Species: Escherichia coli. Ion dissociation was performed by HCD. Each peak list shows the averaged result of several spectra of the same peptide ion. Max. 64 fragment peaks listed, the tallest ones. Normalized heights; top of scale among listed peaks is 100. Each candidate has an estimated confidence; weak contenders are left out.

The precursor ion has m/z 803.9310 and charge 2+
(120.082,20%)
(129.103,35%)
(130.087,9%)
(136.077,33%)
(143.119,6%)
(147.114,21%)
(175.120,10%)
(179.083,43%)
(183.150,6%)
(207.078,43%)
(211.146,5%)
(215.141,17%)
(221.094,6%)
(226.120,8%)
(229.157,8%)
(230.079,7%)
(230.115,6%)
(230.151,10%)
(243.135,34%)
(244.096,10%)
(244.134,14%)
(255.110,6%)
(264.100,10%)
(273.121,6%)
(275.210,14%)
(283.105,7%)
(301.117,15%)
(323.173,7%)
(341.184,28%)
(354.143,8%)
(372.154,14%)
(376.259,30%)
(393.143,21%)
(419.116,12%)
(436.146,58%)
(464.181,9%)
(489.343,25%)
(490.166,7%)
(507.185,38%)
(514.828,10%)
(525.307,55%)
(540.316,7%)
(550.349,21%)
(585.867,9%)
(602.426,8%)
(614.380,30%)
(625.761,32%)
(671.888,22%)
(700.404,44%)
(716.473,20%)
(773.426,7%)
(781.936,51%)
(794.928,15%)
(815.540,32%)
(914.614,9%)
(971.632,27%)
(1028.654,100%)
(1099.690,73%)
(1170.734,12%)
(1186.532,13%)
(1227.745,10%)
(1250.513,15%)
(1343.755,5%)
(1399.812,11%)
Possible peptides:
#1 Y[+44.9851]GNGAAGGVVNIITKK, 0.99
Molecular formula: C69H115N21O23
Bond coverage: 13 of 15
Protein match: Ferrienterobactin receptor (fepA, P05825)
Residues: 155-170
Species: Escherichia coli
Residues whose order the peaks leave open: Y1-N3
Fragment matches:
- y10, 1028.65
- y11, 1099.69
- y1-H2O, 129.10
- imm. Y, 136.08
- y7, 815.54
- y13^2, 614.38
- y3, 376.26
- y9, 971.63
- y4, 489.34
- y11^2, 550.35
- y1, 147.11
- y6, 716.47
- int IT, 215.14
- precursor-H2O^2, 794.93
- y2, 275.21
- y12, 1170.73
- y10^2, 514.83
- int TK, 230.15
- y13, 1227.75
- y12^2, 585.87
- y8, 914.61
- y1-NH3, 130.09
- y5, 602.43